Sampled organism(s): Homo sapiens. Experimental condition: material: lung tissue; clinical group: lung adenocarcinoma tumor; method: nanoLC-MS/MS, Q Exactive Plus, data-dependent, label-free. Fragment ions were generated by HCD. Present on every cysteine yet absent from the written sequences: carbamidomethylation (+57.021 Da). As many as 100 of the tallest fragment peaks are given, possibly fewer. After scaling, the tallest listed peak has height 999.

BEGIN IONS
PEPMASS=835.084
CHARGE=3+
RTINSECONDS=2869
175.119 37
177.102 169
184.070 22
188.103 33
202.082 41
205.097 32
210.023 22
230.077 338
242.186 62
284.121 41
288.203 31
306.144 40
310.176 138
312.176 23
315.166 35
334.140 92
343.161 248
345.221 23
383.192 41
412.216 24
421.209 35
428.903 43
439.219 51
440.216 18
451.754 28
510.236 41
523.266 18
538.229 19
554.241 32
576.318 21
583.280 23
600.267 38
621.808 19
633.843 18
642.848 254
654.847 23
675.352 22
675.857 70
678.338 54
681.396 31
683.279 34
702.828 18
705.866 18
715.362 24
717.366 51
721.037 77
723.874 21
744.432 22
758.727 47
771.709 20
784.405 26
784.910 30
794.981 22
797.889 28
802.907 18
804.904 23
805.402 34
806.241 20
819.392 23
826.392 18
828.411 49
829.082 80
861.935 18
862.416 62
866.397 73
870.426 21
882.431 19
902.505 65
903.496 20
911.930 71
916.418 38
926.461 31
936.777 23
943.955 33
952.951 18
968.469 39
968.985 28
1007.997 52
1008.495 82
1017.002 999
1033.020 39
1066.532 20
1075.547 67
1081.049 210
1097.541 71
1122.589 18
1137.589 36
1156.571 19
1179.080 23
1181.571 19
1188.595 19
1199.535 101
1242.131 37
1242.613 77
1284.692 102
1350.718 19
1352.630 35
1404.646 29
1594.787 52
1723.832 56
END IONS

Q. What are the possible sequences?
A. NDIKPIWQRPSKEVEEDEYK
How sure: firm

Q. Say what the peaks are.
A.
202.082 a2
230.077 b2
242.186 int. IK
310.176 y2
315.166 a3
343.161 b3
421.209 y3-18
439.219 y3
554.241 y4
576.318 b9^2+
681.396 b6
683.279 y5
721.037 y17^3+
758.727 y18^3+
829.082 prec-18^3+
911.930 y14^2+
968.469 y15^2+
1007.997 y16-18^2+
1008.495 y16-17^2+
1017.002 y16^2+
1033.020 b17^2+
1081.049 y17^2+
1097.541 b18^2+
1137.589 y18^2+
1179.080 b19^2+
1352.630 y11